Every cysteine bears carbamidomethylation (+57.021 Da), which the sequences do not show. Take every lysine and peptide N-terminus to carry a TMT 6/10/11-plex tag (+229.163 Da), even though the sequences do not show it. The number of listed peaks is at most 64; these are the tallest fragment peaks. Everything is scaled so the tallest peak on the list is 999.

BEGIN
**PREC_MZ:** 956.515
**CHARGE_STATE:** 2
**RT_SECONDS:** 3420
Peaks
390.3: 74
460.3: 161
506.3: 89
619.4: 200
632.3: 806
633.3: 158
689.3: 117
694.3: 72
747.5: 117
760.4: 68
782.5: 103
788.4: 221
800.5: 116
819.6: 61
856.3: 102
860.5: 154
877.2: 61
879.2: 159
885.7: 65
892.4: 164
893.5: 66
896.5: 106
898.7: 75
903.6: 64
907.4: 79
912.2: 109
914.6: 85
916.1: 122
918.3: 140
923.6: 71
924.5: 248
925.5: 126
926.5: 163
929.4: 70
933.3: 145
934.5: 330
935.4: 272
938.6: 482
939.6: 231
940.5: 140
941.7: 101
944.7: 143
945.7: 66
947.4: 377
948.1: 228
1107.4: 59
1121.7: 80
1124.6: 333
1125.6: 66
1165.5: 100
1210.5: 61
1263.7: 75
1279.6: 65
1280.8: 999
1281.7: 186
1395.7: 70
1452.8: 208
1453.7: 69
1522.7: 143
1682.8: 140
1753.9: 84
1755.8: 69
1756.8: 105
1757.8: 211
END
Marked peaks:
- y4, 747.5
- y5 +L, 860.5
- y7 +YT, 1124.6
- y9 +GV, 1280.8
- y10 +D, 1395.7
- y11 +G, 1452.8
- b2 +TE, 460.3
- b4 +GD, 632.3
- b5 +G, 689.3
- b6 +V, 788.4
- b9 +YTL, 1165.5
- b10 +N, 1279.6
- y9-NH3, 1263.7
- y12-H2O++, 782.5
- a6, 760.4
- a7, 923.6
- p-H2O++, 947.4
- y7 isotope, 1125.6
- y9 isotope, 1281.7
- y11 isotope, 1453.7
Assignment: TEGDGVYTLNNE[Methyl]K [85%] / none of these [15%]
Mods: methylation on E12
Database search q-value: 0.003
Taxon: Homo sapiens
Observed mass: 1911.015 Da
Stretches of unproven order: T1-E2, Y7-T8, N11-K13

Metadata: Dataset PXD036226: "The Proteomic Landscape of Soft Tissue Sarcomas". The analysed material came from Homo sapiens. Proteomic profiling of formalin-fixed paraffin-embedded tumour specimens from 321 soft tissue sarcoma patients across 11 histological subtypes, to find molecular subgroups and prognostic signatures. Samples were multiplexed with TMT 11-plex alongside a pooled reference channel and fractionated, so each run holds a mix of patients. The sample: material: formalin-fixed paraffin-embedded tumour tissue; clinical group: soft tissue sarcoma; mixed: 10 sarcoma patient samples plus pooled reference; fraction: high-pH fraction 05. Protein cleavage by trypsin. Fragmentation was carried out by CID, with Orbitrap Fusion Lumos as the instrument. The fragment scans are low resolution (about ±0.5 m/z).